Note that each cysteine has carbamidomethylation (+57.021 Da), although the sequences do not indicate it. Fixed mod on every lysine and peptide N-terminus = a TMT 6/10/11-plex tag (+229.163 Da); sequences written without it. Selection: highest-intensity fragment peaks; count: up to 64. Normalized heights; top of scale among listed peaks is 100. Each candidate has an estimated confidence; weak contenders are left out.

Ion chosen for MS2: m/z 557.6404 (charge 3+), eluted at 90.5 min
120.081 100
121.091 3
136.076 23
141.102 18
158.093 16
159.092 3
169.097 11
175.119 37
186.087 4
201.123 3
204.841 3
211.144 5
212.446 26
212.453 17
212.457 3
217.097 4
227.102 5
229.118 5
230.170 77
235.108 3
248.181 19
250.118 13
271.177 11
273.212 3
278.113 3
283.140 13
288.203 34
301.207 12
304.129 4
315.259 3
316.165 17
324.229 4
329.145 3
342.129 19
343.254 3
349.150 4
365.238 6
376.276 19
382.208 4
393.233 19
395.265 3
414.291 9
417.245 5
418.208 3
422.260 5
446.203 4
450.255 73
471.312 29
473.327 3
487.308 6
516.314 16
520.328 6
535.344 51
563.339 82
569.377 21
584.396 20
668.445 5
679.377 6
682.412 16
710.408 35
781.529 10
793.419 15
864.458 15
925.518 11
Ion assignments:
ion	m/z
y1 +R	175.119
y2 +L	288.203
y3 +E	417.245
y4 +V	516.314
y5 +Y	679.377
y6 +N	793.419
y7 +A	864.458
b1 +Y	393.233
b2 +G	450.255
b3 +L	563.339
b4 +F	710.408
y1-17	158.093
y2-17	271.177
a1	365.238
a2	422.260
a3	535.344
a4	682.412
PA-28 internal	141.102
PA internal	169.097
AN internal	186.087
VE-28 internal	201.123
VE internal	229.118
NY-28 internal	250.118
NY internal	278.113
PAN internal	283.140
FPA internal	316.165
ANY internal	349.150
PANY internal	446.203
immonium F	120.081
immonium Y	136.076
intact tag	230.170
Leading candidate: YGLFPANYVELR
Confidence: secure, 99%
Alternative assignments: none found
Explained intensity: 72%; Backbone bonds with an ion: 11 of 11; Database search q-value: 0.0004; From protein: Src substrate cortactin (Cttn, Q60598); Taxon: Mus musculus

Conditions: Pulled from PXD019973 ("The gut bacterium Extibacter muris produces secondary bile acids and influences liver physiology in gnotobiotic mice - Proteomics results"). organism=Mus musculus. Experimental condition: material: liver. Protease used: trypsin. For these measurements the instrument was Q Exactive HF.